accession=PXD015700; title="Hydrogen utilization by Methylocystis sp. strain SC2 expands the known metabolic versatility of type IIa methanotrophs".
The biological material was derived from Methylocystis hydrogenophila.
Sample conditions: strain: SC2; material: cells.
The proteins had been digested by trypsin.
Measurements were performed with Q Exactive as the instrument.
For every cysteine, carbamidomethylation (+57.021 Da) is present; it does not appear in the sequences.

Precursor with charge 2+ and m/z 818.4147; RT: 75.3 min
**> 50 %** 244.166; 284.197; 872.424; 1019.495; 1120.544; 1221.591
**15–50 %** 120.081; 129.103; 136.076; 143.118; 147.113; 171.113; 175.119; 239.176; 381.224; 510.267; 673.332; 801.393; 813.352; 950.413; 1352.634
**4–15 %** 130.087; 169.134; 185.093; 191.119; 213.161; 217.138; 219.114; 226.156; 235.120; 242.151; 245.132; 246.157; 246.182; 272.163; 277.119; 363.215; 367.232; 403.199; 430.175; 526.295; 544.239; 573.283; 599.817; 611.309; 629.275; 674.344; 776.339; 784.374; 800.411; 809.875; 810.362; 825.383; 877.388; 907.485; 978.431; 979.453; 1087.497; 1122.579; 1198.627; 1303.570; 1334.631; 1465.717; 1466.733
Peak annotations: [(284.20, "b3"), (1221.59, "y10"), (1120.54, "y9"), (872.42, "y7"), (1019.50, "y8"), (244.17, "y2"), (171.11, "b2"), (1352.63, "y11"), (381.22, "y3"), (120.08, "immonium F"), (143.12, "a2"), (801.39, "y6"), (673.33, "y5"), (136.08, "immonium Y"), (129.10, "y1-H2O"), (147.11, "y1"), (510.27, "y4"), (245.13, "internal-LM"), (219.11, "internal-FA"), (130.09, "y1-NH3"), (217.14, "internal-LM-CO"), (226.16, "y2-H2O"), (235.12, "internal-HP"), (430.18, "internal-YEH"), (191.12, "internal-FA-CO"), (363.22, "y3-H2O"), (1466.73, "y12 M+1"), (1334.63, "y11-H2O"), (1465.72, "y12")]
Potential peptides:
1) GLLMTTFAQYEHPK: 99%
Mods: none
Mass error: +1.3 ppm
Backbone bonds with an ion: 12 of 13
From protein: Outer membrane protein assembly factor BamD (bamD, A0ABX6EM95)
Stretches of unproven order: G1-L2